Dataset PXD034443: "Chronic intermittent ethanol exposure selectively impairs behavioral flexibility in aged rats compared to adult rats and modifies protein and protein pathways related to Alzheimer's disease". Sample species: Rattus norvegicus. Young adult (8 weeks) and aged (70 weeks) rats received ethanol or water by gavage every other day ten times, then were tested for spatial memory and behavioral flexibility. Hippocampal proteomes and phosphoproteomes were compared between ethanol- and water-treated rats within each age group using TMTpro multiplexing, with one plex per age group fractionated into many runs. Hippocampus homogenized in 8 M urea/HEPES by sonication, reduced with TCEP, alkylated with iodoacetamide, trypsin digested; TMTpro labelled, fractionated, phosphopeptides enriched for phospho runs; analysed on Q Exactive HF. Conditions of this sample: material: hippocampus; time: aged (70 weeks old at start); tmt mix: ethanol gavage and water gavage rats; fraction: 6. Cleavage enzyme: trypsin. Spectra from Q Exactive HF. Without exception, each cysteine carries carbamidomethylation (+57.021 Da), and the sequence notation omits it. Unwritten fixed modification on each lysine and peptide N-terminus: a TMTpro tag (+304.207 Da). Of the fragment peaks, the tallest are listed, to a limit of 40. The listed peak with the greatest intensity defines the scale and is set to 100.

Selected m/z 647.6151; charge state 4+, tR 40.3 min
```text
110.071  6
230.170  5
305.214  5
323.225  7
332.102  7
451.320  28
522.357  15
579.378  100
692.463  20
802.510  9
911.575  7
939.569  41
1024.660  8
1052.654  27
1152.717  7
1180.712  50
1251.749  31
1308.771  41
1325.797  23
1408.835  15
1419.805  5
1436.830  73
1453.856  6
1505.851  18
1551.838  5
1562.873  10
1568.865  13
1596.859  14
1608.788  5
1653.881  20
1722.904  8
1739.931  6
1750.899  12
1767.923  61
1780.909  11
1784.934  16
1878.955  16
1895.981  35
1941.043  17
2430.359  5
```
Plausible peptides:
1. REIVHIQAGQCGNQIGAK	0.50
2. REIVHLQAGQCGNQIGAK	0.50
These differ only by I and L, which have the same mass.
Matched peaks, taking the likeliest candidate: 110.071 [imm. H], 305.214 [cleaved tag], 332.102 [internal CGN], 451.320 [y(1)+], 522.357 [y(2)+], 579.378 [y(3)+], 692.463 [y(4)+], 802.510 [b(4)+], 911.575 [a(5)+], 939.569 [b(5)+], 1024.660 [a(6)+], 1052.654 [b(6)+], 1152.717 [a(7)+], 1180.712 [b(7)+], 1251.749 [b(8)+], 1308.771 [b(9)+], 1408.835 [a(10)+], 1419.805 [b(10)-NH3+], 1436.830 [b(10)+], 1568.865 [a(11)+], 1596.859 [b(11)+], 1653.881 [b(12)+], 1739.931 [a(13)+], 1750.899 [b(13)-NH3+], 1767.923 [b(13)+], 1878.955 [b(14)-NH3+], 1895.981 [b(14)+]